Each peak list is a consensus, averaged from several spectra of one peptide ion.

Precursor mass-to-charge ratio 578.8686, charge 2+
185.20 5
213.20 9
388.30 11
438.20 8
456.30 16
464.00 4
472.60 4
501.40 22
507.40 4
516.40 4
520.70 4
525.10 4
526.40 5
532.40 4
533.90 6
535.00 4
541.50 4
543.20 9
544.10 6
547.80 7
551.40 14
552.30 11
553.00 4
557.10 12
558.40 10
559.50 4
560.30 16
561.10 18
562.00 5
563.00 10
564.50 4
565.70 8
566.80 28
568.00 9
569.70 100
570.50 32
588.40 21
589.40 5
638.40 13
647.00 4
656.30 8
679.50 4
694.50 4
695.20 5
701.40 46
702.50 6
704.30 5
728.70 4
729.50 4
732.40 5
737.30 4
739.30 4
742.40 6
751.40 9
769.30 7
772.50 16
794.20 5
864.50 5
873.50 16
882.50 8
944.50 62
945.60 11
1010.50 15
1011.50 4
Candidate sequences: {"IVATALSIIQK": "firm"}
Modifications: none
Molecular formula: C53H97N13O15
Calculated mass: 1155.7227 Da
Intensity explained: 58%
Source protein: Small ribosomal subunit protein uS7m (rsm7, O13744)
Assigned peaks:
* 569.70 = parent-18^2
* 944.50 = y9
* 701.40 = y6
* 501.40 = y4
* 588.40 = y5
* 873.50 = y8
* 772.50 = y7
* 456.30 = b5
* 1010.50 = b10
* 551.40 = b6-18
* 638.40 = b7-18
* 945.60 = y9+i
* 388.30 = y3
* 751.40 = b8-18
* 213.20 = b2
* 882.50 = b9
* 656.30 = b7
* 438.20 = b5-18
* 702.50 = y6+i
* 589.40 = y5+i
* 864.50 = b9-18
* 185.20 = a2
* 1011.50 = b10+i

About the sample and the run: The sample material stems from Schizosaccharomyces pombe. Fragmentation mode: CID. Fragment m/z values are accurate only to about 0.5.